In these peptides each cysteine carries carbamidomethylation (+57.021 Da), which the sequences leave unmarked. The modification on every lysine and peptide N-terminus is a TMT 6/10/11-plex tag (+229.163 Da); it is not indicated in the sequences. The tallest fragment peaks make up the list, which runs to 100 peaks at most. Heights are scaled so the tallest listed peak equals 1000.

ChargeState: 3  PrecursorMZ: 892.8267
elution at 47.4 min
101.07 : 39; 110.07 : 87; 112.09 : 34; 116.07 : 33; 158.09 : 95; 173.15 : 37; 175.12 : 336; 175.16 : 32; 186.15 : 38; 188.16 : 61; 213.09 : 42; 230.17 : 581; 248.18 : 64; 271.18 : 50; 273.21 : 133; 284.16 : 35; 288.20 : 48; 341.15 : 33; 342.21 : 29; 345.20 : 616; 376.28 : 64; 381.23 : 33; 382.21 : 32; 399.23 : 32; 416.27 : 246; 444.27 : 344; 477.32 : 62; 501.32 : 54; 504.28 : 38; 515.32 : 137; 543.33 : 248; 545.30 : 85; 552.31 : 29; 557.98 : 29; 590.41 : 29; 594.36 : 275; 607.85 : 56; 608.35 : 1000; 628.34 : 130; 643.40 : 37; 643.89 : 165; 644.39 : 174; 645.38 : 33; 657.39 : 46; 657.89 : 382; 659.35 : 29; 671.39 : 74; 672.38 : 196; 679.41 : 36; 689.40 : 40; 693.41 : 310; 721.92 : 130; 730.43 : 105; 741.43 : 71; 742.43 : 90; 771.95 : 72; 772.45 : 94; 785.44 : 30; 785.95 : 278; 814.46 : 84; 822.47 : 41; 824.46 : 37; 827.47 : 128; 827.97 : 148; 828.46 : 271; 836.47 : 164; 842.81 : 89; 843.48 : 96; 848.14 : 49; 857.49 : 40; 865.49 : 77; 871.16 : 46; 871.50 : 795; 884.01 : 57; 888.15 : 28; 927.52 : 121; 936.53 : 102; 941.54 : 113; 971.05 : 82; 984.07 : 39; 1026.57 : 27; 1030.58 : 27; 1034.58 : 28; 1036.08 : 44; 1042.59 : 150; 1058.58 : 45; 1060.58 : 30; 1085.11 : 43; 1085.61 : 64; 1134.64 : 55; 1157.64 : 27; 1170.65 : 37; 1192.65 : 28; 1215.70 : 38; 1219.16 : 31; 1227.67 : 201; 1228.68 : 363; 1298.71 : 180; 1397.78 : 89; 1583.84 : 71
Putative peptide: DVVEKGEVAGQTLSLM(+15.99)EQLR
Conf.: high, 99%
Molecular formula: C109[13C]8H200N28[15N]2O38S
Theoretical neutral mass: 2675.4570 Da
From protein: Glutamine--tRNA ligase (Qars1, Q8BML9)
Location: 206-225
Species: Mus musculus
Fragment annotation:
608.35,b7^2
871.50,p-CH4SO^3
345.20,b1
230.17,tag ion
657.89,b8^2
444.27,b2
175.12,y1
693.41,b9^2
785.95,b11^2
828.46,y7-CH4SO
543.33,b3
416.27,y3
1227.67,y11-CH4SO
672.38,b4
1298.71,y12-CH4SO
836.47,b12^2
1042.59,y9-CH4SO
827.97,b12-H2O^2 13C
515.32,b5^2
721.92,b10^2
628.34,y5-CH4SO
827.47,b12-H2O^2
927.52,b14-H2O^2
941.54,y8-CH4SO
936.53,b14^2
158.09,y1-NH3
1397.78,y13-CH4SO
545.30,y4
741.43,y6-CH4SO
1583.84,y15-CH4SO
884.01,b13-H2O^2
271.18,y2-NH3
288.20,y2
101.07,imm(Q)
984.07,b15-H2O^2
1215.70,b7
643.40,internal VEKG
1170.65,y10-CH4SO
112.09,imm(R-NH3)
399.23,y3-NH3
1157.64,y19-H2O^2

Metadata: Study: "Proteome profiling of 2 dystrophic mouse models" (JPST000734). The sample under study is from Mus musculus. Recorded for this sample: strain: C57BL/6 background; material: tibialis anterior muscle; health: mixed: healthy and Duchenne muscular dystrophy models; multiplexed genotypes: wild type, mdx, mdx52 (3 mice each); fraction: IEF fraction 39. The peptides result from digestion with trypsin. Data were collected with HCD fragmentation on Q Exactive.